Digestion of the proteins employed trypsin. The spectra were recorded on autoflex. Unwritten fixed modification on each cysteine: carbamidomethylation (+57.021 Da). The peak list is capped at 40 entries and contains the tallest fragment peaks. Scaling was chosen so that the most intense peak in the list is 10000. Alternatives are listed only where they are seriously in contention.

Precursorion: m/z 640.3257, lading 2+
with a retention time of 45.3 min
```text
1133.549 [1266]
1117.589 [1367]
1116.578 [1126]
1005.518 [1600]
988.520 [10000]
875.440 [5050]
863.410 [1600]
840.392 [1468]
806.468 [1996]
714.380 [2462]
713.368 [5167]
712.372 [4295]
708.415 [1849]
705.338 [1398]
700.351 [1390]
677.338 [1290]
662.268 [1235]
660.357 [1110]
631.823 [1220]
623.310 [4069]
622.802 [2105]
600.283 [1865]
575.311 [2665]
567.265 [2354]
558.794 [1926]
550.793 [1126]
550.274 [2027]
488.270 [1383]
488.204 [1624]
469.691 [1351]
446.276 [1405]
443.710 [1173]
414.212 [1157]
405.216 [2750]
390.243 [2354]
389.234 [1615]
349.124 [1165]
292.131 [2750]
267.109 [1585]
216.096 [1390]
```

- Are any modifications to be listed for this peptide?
  No.

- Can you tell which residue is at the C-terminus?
  Lysine (K).

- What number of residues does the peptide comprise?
  A total of 9 residues.

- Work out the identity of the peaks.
  988.52 y7 | 875.44 y6 | 712.37 y5 | 292.13 b2 | 405.22 b3 | 575.31 y4 | 567.27 b8++ | 550.27 b4-H2O | 558.79 y8++ | 389.23 y3 | 705.34 b5 | 1117.59 y8 isotope | 677.34 a5 | 1133.55 b8 | 631.82 precursor-NH3++ | 414.21 int LYH | 1116.58 y8

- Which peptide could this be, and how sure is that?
  YQLYHWLEK, 99%

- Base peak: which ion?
  m/z 988.520 is identified as y7, representing the last 7 residues (LYHWLEK), charge 1+.

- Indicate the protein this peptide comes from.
  DmX-like protein 1 (DMXL1, Q9Y485), residues 2057 to 2065.

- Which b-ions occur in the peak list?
  b2, b3, b5 and b8.

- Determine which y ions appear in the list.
  y3, y4, y5, y6, y7 and y8.